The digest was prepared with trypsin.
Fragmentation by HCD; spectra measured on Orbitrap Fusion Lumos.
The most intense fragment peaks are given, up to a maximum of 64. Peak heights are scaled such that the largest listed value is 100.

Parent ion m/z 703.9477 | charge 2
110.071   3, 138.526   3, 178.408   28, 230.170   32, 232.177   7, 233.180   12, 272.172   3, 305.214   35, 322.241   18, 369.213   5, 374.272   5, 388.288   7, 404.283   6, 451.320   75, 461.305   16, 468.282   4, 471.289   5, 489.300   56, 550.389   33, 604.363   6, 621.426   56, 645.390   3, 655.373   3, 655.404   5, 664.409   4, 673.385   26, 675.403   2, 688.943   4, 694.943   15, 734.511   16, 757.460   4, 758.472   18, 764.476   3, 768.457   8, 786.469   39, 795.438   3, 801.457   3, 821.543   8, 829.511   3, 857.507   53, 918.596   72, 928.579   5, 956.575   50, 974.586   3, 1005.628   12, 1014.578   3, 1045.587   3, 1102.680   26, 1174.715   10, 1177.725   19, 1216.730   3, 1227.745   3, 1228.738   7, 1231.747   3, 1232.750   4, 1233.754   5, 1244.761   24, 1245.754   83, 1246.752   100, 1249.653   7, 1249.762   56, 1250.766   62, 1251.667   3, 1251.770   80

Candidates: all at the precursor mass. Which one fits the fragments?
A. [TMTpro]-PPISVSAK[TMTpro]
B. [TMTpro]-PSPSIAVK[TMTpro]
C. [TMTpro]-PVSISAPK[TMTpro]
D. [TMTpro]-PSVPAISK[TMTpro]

B - [TMTpro]-PSPSIAVK[TMTpro]. Looking at matched b and y ions, we get 3 for A, 12 for B, 3 for C and 5 for D.

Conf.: 99%
Fragment matches: 451.320 is y1; 918.596 is y6; 621.426 is y3; 489.300 is b2; 857.507 is b6; 956.575 is b7; 786.469 is b5; 305.214 is tag ion; 550.389 is y2; 673.385 is b4; 758.472 is a5; 734.511 is y4; 461.305 is a2; 694.943 is precursor-H2O^2; 1005.628 is y7; 821.543 is y5; 768.457 is b5-H2O; 928.579 is a7; 471.289 is b2-H2O; 369.213 is internal PSIA; 374.272 is a1; 468.282 is internal PSIAV; 645.390 is a4; 829.511 is a6; 655.373 is b4-H2O